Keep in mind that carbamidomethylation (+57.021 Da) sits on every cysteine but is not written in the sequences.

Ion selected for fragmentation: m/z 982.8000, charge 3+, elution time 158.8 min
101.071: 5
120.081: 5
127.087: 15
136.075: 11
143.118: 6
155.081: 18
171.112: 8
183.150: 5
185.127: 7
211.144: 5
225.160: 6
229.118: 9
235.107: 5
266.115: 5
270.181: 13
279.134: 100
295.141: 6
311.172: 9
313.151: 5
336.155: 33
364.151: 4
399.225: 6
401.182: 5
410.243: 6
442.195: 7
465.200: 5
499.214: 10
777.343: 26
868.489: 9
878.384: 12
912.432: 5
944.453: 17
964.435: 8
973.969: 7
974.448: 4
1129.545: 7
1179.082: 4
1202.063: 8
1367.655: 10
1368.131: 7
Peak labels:
279.13 → y(2)
336.16 → y(3)
777.34 → y(7)
155.08 → int(GP)
944.45 → b(19)-NH3(2+)
127.09 → int(GP-CO)
270.18 → b(3)
878.38 → y(8)
136.08 → imm. Y
499.21 → int(PSQEG)
229.12 → int(VE)
311.17 → int(PVN)
171.11 → b(2)
442.20 → int(PSQE)
295.14 → int(PSQ-H2O)
399.23 → b(4)
410.24 → int(PVNV)
143.12 → a(2)
465.20 → y(4)
313.15 → int(PSQ)
101.07 → imm. Q
Leading candidate: GLVEPVNVVDNGDGTHTVTYTPSQEGPY as its M+1 isotope (likely, 80%) or GLVEPVNVVDN[Deamidated]GDGTHTVTYTPSQEGPY (unlikely, 5%)
The 1 Da shift has two readings: isotope or deamidation.
Species: Homo sapiens
Observed mass: 2945.378 Da (M+1 peak)

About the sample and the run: Taxon: Homo sapiens. Fragmentation = HCD.